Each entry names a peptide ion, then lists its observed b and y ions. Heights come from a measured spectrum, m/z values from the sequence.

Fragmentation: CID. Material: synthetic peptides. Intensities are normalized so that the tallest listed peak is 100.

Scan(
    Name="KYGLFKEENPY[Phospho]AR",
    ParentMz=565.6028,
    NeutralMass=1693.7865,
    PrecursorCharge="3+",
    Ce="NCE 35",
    peaks={246.156: (1, "y2"), 292.166: (2, "b2"), 293.623: (7, "y4^2+"), 350.644: (1, "y5^2+"), 462.271: (2, "b4"), 489.186: (2, "y3"), 498.263: (6, "b8^2+"), 543.734: (4, "y8^2+"), 555.285: (8, "b9^2+"), 586.238: (25, "y4"), 609.340: (4, "b5"), 617.269: (9, "y9^2+"), 673.811: (3, "y10^2+"), 700.281: (8, "y5"), 702.321: (41, "y11^2+"), 737.434: (1, "b6"), 783.853: (100, "y12^2+"), 829.324: (1, "y6"), 958.367: (1, "y7"), 995.520: (1, "b8"), 1109.563: (1, "b9")}
)

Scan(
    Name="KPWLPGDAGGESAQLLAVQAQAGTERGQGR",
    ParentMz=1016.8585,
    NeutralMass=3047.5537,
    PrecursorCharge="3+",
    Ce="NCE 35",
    peaks={397.713: (2, "b7^2+"), 525.318: (7, "b4"), 794.420: (5, "b7"), 865.457: (1, "b8"), 927.501: (2, "y18^2+"), 971.017: (5, "y19^2+"), 995.523: (3, "b20^2+"), 1064.049: (2, "y21^2+"), 1092.559: (6, "y22^2+"), 1128.078: (42, "y23^2+"), 1130.566: (1, "y11"), 1185.591: (3, "y24^2+"), 1214.102: (5, "y25^2+"), 1262.629: (100, "y26^2+"), 1319.171: (31, "y27^2+"), 1412.210: (17, "y28^2+"), 1460.737: (3, "y29^2+")}
)

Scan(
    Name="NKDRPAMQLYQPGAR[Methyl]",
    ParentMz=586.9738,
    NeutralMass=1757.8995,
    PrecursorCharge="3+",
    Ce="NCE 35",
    peaks={189.135: (4, "y1"), 207.627: (4, "y4^2+"), 243.145: (4, "b2"), 257.640: (2, "b4^2+"), 260.172: (2, "y2"), 317.193: (5, "y3"), 341.685: (4, "b6^2+"), 353.188: (3, "y6^2+"), 358.172: (5, "b3"), 407.205: (4, "b7^2+"), 409.730: (2, "y7^2+"), 414.246: (100, "y4"), 471.235: (21, "b8^2+"), 473.759: (8, "y8^2+"), 514.273: (11, "b4"), 527.777: (56, "b9^2+"), 539.279: (4, "y9^2+"), 542.305: (42, "y5"), 574.798: (11, "y10^2+"), 609.308: (36, "b10^2+"), 611.326: (2, "b5"), 623.324: (3, "y11^2+"), 673.338: (65, "b11^2+"), 682.363: (5, "b6"), 701.375: (23, "y12^2+"), 705.368: (59, "y6"), 721.864: (3, "b12^2+"), 750.375: (9, "b13^2+"), 758.888: (57, "y13^2+"), 785.893: (4, "b14^2+"), 813.404: (6, "b7"), 818.452: (18, "y7"), 822.936: (2, "y14^2+"), 941.462: (8, "b8"), 946.510: (5, "y8"), 1054.546: (6, "b9"), 1217.609: (3, "b10"), 1345.668: (3, "b11")}
)

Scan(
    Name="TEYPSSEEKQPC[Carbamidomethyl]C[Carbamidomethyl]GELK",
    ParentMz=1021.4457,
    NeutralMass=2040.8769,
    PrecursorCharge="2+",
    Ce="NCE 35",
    peaks={394.161: (2, "b3"), 446.261: (4, "y4"), 606.292: (4, "y5"), 638.788: (1, "b11^2+"), 689.310: (1, "y11^2+"), 732.827: (2, "y12^2+"), 766.322: (3, "y6"), 776.343: (7, "y13^2+"), 794.320: (1, "b7"), 824.869: (56, "y14^2+"), 863.375: (100, "y7"), 891.851: (4, "b15^2+"), 906.401: (74, "y15^2+"), 923.363: (7, "b8"), 948.393: (6, "b16^2+"), 991.434: (15, "y8"), 1051.458: (5, "b9"), 1119.529: (16, "y9"), 1179.516: (43, "b10"), 1248.571: (9, "y10"), 1377.614: (5, "y11"), 1436.600: (2, "b12"), 1464.646: (4, "y12"), 1551.678: (4, "y13"), 1596.630: (2, "b13"), 1648.731: (11, "y14"), 1782.695: (5, "b15")}
)

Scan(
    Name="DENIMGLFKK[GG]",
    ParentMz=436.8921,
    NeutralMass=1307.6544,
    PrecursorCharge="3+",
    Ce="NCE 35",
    peaks={195.129: (1, "y2^2+"), 245.077: (51, "b2"), 261.156: (11, "y1"), 268.663: (7, "y3^2+"), 325.205: (9, "y4^2+"), 353.716: (21, "y5^2+"), 359.120: (24, "b3"), 389.251: (7, "y2"), 419.236: (70, "y6^2+"), 472.204: (24, "b4"), 475.778: (41, "y7^2+"), 524.760: (14, "b9^2+"), 532.800: (100, "y8^2+"), 536.319: (35, "y3"), 597.321: (57, "y9^2+"), 603.244: (30, "b5"), 649.403: (7, "y4"), 660.266: (12, "b6"), 706.425: (29, "y5"), 773.350: (2, "b7"), 837.465: (22, "y6")}
)

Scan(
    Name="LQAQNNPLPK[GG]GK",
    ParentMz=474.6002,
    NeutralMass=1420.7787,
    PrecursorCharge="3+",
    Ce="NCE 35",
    peaks={242.150: (2, "b2"), 272.166: (5, "y4^2+"), 313.187: (1, "b3"), 377.235: (3, "y6^2+"), 441.246: (9, "b4"), 446.272: (2, "y3"), 543.325: (100, "y4"), 555.289: (1, "b5"), 590.825: (14, "y10^2+"), 638.344: (1, "b11^2+"), 654.855: (2, "y11^2+"), 669.331: (26, "b6"), 753.462: (2, "y6"), 766.384: (2, "b7"), 879.468: (2, "b8")}
)